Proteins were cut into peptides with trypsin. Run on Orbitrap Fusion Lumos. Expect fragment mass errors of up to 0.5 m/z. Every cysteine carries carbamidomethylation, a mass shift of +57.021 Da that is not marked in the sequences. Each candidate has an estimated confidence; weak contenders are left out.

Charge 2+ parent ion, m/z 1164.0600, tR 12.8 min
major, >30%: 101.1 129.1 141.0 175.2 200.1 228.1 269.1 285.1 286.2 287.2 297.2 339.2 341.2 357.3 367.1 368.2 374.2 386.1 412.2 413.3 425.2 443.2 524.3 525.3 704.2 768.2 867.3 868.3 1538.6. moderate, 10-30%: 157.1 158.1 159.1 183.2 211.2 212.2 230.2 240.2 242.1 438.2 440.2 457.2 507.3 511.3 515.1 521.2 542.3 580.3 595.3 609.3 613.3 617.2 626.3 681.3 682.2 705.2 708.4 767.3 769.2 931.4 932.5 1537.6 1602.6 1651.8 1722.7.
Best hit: GTQVGVALGDLQASVYSCM[Oxidation]AQR, 99%
Modified residues: oxidation on M19
Elemental formula: C96H159N29O34S2
Calculated mass: 2326.1046 Da
Error: +0.4 ppm
Explained intensity: 37%
Bond coverage: 12 of 21
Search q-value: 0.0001
Measured neutral mass: 2326.105 Da
Residues whose order the peaks leave open: G1-T2, L8-V15, A20-Q21
Fragment annotation:
b2-H2O	141.0
y1-H2O	157.1
b2	159.1
y1	175.2
b3-H2O	269.1
y2-H2O	285.1
b3	287.2
y3	374.2
b4	386.1
b5-H2O	425.2
b5	443.2
y4	521.2
b6-H2O	524.3
b6	542.3
b7-H2O	595.3
b7	613.3
y5	681.3
b8-H2O	708.4
y6	768.2
y6 M+1	769.2
y7	931.4
y7 M+1	932.5